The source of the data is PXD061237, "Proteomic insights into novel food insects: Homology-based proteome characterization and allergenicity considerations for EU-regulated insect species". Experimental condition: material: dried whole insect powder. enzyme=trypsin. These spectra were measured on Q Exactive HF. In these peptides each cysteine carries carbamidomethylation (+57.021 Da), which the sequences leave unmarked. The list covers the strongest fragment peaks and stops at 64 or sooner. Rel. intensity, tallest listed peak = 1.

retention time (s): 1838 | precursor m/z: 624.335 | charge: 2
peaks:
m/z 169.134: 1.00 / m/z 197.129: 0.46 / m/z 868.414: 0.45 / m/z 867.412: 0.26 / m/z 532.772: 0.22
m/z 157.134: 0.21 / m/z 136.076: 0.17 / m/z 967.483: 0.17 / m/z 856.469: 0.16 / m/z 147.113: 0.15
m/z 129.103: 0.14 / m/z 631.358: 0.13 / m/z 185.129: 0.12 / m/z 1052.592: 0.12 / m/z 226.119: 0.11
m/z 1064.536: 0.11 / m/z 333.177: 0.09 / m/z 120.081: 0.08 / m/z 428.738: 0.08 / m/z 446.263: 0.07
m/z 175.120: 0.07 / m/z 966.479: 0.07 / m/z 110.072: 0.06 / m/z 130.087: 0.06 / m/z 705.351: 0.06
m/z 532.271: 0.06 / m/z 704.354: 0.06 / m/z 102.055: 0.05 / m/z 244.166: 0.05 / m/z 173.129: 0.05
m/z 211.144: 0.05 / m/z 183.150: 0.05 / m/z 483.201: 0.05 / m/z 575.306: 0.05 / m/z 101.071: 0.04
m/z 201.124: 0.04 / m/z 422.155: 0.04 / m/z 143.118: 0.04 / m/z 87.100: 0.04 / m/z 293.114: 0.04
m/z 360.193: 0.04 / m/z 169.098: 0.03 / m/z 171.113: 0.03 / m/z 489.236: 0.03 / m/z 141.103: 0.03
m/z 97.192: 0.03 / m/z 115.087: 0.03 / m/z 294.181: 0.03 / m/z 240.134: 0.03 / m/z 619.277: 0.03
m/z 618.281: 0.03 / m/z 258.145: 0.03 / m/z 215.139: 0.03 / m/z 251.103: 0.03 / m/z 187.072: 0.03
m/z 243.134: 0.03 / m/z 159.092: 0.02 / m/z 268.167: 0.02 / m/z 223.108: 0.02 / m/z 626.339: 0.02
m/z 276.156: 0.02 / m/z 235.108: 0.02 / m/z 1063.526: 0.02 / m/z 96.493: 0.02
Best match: LAPVYEELGEK
Reliability: almost certain
Also possible: n/a
Modified residues: none
Chemical formula: C57H90N12O19
Intensity explained: 30%
Backbone bonds with an ion: 9 of 10
Protein match: Protein disulfide-isomerase (A0A1V0QBC3)
Measured neutral mass: 1246.655 Da
Order not fixed by the main ion series: L1-A2
Assigned peaks: 867.412 is y7, 157.134 is a2, 136.076 is imm. Y, 147.113 is y1, 129.103 is y1-H2O, 185.129 is b2, 333.177 is y3, 446.263 is y4, 966.479 is y8, 130.087 is y1-NH3, 532.271 is y9²⁺, 704.354 is y6, 102.055 is imm. E, 575.306 is y5, 422.155 is int YEE, 360.193 is int PVY, 489.236 is int PVYE, 618.281 is int PVYEE, 258.145 is y2-H2O, 268.167 is int APV, 276.156 is y2, 1063.526 is y9